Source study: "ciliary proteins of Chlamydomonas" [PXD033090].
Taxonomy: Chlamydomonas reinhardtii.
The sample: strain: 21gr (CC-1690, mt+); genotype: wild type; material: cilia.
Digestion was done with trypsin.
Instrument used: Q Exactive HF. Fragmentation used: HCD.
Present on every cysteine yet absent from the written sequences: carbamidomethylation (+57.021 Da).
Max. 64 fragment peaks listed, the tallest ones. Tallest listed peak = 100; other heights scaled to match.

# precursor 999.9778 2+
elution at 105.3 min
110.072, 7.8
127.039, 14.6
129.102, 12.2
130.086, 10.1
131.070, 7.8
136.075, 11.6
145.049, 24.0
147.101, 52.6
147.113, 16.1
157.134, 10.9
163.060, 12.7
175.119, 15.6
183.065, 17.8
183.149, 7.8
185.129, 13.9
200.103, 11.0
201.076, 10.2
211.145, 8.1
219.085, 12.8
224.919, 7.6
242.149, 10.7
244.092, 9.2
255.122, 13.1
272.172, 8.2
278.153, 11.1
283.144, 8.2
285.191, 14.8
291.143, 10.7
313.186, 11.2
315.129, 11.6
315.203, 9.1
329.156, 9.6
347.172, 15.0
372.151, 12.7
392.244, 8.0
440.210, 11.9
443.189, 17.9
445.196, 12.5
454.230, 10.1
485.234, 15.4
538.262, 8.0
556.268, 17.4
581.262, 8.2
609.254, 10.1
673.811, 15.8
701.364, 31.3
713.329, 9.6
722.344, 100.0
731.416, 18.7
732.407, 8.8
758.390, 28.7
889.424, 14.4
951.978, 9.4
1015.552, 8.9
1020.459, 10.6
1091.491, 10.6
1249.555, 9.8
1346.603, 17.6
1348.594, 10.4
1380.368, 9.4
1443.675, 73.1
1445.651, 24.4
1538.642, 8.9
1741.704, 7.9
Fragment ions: 129.102 is y1-H2O; 130.086 is y1-NH3; 147.113 is y1; 157.134 is a2; 185.129 is b2; 242.149 is b3; 244.092 is int. GAD; 278.153 is y2; 285.191 is a4; 313.186 is b4; 315.129 is int. ADGA; 485.234 is b6; 538.262 is b7-H2O; 556.268 is b7; 673.811 is y14^2; 701.364 is y7; 713.329 is y15-H2O^2; 722.344 is y15^2; 758.390 is y8; 889.424 is y9; 1020.459 is y10; 1091.491 is y11; 1249.555 is y13; 1346.603 is y14; 1443.675 is y15
Leading candidate: ALGADGAPPGTAMMGPPGTAMK
Certainty: 99%
PTMs: none | Calculated mass: 1997.9373 Da | Share of listed intensity explained: 50% | Bonds covered: 14 of 21